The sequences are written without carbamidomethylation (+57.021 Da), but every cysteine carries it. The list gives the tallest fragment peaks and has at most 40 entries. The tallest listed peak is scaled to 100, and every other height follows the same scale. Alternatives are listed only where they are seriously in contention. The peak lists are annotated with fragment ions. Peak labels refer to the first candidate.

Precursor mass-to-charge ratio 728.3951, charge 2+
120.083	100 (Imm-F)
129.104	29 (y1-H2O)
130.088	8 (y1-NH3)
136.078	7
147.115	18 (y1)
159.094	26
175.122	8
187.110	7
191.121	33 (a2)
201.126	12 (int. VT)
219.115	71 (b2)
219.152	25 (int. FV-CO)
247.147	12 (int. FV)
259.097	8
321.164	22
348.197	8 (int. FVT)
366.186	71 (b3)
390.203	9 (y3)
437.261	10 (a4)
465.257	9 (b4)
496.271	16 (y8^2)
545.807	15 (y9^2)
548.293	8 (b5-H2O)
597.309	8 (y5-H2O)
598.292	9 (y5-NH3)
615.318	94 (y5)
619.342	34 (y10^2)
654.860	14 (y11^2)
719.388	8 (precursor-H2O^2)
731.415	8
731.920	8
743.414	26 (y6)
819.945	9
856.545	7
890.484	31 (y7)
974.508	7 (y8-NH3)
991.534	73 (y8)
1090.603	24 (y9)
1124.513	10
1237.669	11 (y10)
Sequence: FAFVTFKPQNEK - 99%
Modified residues: none
Monoisotopic mass: 1454.7558 Da
Bond coverage: 9 of 11
Precursor neutral mass: 1454.776 Da
Termini: one end was not made by the enzyme

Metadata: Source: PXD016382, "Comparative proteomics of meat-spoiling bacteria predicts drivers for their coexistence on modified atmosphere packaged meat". Cells lysed in 8 M urea by bead beating, reduced (DTT), alkylated (chloroacetamide), trypsin digested, desalted; nanoLC C18 50 min gradient on Q Exactive HF-X, DDA, HCD, positive mode, label-free quantification. Experimental condition: material: bacterial cells; medium: meat simulation medium; time: exponential growth phase. Protein digestion was performed with trypsin. Spectra were acquired by HCD fragmentation; the instrument was Q Exactive HF-X.